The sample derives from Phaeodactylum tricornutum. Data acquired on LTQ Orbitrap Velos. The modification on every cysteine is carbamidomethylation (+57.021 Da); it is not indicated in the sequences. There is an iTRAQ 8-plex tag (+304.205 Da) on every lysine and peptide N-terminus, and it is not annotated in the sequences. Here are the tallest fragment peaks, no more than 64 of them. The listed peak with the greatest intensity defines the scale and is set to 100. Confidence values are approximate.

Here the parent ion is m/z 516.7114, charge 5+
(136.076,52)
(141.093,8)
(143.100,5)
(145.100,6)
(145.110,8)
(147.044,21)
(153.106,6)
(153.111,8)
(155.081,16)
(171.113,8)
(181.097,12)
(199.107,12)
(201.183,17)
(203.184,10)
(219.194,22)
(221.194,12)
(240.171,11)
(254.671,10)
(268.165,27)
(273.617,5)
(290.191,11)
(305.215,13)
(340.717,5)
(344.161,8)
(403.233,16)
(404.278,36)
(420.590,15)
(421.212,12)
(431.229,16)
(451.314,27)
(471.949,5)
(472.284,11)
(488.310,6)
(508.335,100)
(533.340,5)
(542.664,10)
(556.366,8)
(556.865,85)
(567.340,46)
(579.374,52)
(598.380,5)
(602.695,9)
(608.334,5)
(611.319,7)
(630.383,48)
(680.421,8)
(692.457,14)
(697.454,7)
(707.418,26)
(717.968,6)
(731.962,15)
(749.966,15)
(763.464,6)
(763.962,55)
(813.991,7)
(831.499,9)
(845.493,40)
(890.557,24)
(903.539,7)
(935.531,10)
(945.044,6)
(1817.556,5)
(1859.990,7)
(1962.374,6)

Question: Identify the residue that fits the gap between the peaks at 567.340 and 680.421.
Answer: The gap is 113.081, which matches leucine or isoleucine (L/I), residue mass 113.084.

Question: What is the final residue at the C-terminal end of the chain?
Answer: That is lysine (K).

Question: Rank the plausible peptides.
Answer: {"VYLKM(ox)PGLYPTLAGK": "98%"}

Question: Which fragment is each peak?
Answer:
- 451.314: y1
- 508.335: y2
- 254.671: y2^2
- 579.374: y3
- 290.191: y3^2
- 692.457: y4
- 890.557: y6
- 404.278: b1
- 567.340: b2
- 680.421: b3
- 556.865: b4^2
- 630.383: b5^2
- 707.418: b7^2
- 763.962: b8^2
- 845.493: b9^2
- 935.531: b11-H2O^2
- 155.081: PG internal
- 171.113: GL internal
- 181.097: PT-H2O internal
- 199.107: PT internal
- 268.165: PGL internal
- 431.229: PGLY internal
- 136.076: immonium Y
- 305.215: whole tag

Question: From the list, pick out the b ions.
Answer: b1, b2, b3, b4, b5, b7, b8 and b9.